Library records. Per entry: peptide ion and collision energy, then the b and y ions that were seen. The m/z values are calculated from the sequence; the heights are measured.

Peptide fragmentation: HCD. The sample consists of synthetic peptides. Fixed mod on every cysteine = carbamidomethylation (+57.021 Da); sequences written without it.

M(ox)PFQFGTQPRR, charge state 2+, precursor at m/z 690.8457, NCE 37
175.119 ... 999 (y1)
617.328 ... 633 (y10++)
568.802 ... 245 (y9++)
861.469 ... 239 (y7)
245.095 ... 162 (b2)
1136.596 ... 150 (y9)
428.273 ... 150 (y3)
714.401 ... 141 (y6)
989.528 ... 136 (y8)
392.164 ... 128 (b3)
495.267 ... 126 (y8++)

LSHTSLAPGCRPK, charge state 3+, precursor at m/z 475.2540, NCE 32
357.689 ... 999 (y6++)
714.372 ... 924 (y6)
617.319 ... 497 (y5)
639.346 ... 144 (b6)
526.262 ... 143 (b5)
560.297 ... 120 (y4)
710.383 ... 116 (b7)
439.230 ... 78 (b4)
393.208 ... 65 (y7++)
785.409 ... 56 (y7)
147.113 ... 50 (y1)
543.790 ... 48 (y10++)
338.182 ... 45 (b3)
612.319 ... 42 (y11++)
201.123 ... 38 (b2)
244.166 ... 34 (y2)
985.525 ... 32 (y9)
320.177 ... 28 (b6++)
655.835 ... 26 (y12++)
1086.572 ... 25 (y10)
493.266 ... 23 (y9++)
400.267 ... 22 (y3)
263.635 ... 16 (b5++)
309.163 ... 15 (y5++)

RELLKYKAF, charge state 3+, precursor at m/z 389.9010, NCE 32
399.235 ... 999 (b3)
286.151 ... 608 (b2)
512.319 ... 508 (b4)
166.086 ... 507 (y1)
640.414 ... 312 (b5)
365.218 ... 240 (y3)
528.282 ... 198 (y4)
656.377 ... 167 (y5)
466.290 ... 144 (b7++)
803.477 ... 110 (b6)
402.242 ... 93 (b6++)
501.808 ... 86 (b8++)
237.123 ... 63 (y2)
328.692 ... 30 (y5++)
385.234 ... 14 (y6++)
183.113 ... 12 (y3++)

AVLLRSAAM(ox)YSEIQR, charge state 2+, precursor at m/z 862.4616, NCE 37
175.119 ... 999 (y1)
284.197 ... 621 (b3)
416.262 ... 490 (y3)
171.113 ... 442 (b2)
795.400 ... 331 (y6)
782.488 ... 220 (b8)
632.336 ... 200 (y5)
553.382 ... 180 (b5)
711.451 ... 160 (b7)
1308.662 ... 152 (b12)
303.178 ... 143 (y2)
1171.541 ... 75 (y10)
545.304 ... 66 (y4)
1092.587 ... 53 (b10)
397.281 ... 47 (b4)

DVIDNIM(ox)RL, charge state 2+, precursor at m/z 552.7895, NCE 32
777.392 ... 999 (y6)
215.103 ... 659 (b2)
890.476 ... 534 (y7)
662.365 ... 452 (y5)
435.238 ... 264 (y3)
548.323 ... 147 (y4)
288.203 ... 139 (y2)
328.187 ... 57 (b3)
445.742 ... 52 (y7++)
443.214 ... 27 (b4)
670.341 ... 22 (b6)
557.257 ... 17 (b5)
132.102 ... 10 (y1)
331.686 ... 8 (y5++)
973.477 ... 5 (b8)

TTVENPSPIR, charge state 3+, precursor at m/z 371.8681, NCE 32
385.256 ... 999 (y3)
569.341 ... 828 (y5)
203.103 ... 746 (b2)
683.383 ... 449 (y6)
175.119 ... 410 (y1)
472.288 ... 396 (y4)
288.203 ... 350 (y2)
812.426 ... 317 (y7)
193.132 ... 165 (y3++)
285.174 ... 49 (y5++)
302.171 ... 40 (b3)

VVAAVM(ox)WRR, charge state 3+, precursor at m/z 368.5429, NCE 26
453.242 ... 999 (y7++)
502.777 ... 297 (y8++)
199.144 ... 90 (b2)
417.724 ... 69 (y6++)
175.119 ... 32 (y1)
382.205 ... 13 (y5++)
517.299 ... 7 (y3)

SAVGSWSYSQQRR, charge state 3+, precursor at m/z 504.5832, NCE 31
627.802 ... 999 (y10++)
677.337 ... 580 (y11++)
159.076 ... 169 (b2)
599.292 ... 148 (y9++)
555.776 ... 88 (y8++)
175.119 ... 78 (y1)
462.736 ... 47 (y7++)
258.145 ... 34 (b3)
712.855 ... 29 (y12++)
315.166 ... 13 (b4)
419.220 ... 10 (y6++)

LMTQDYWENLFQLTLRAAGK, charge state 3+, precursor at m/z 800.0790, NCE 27
1077.553 ... 999 (y18++)
962.999 ... 565 (y16++)
245.132 ... 338 (b2)
823.954 ... 329 (y14++)
1027.014 ... 295 (b16++)
1027.029 ... 295 (y17++)
905.486 ... 280 (y15++)
730.915 ... 150 (y13++)
1143.073 ... 140 (y19++)
716.441 ... 90 (y7)
957.584 ... 81 (y9)
346.180 ... 81 (b3)
1104.652 ... 75 (y10)
829.525 ... 71 (y8)
666.393 ... 62 (y12++)
204.134 ... 51 (y2)
552.830 ... 42 (y10++)
589.265 ... 38 (b5)
615.394 ... 30 (y6)
275.171 ... 29 (y3)
502.310 ... 25 (y5)
479.296 ... 22 (y9++)
1181.493 ... 21 (b9)
147.113 ... 19 (y1)
609.372 ... 19 (y11++)